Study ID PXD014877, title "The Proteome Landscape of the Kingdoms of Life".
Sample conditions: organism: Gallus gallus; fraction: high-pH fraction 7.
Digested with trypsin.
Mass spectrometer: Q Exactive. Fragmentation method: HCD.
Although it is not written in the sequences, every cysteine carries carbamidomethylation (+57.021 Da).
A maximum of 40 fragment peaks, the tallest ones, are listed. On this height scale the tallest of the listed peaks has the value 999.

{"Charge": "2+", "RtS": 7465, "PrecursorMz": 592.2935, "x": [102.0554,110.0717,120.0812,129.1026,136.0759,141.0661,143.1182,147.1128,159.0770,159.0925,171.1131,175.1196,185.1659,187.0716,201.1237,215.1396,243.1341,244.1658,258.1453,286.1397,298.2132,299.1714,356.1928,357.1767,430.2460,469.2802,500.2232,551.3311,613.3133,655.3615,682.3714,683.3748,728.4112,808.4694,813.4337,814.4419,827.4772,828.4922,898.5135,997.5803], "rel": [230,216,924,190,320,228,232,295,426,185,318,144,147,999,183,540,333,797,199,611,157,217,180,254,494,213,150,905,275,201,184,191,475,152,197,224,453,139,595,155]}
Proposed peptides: none found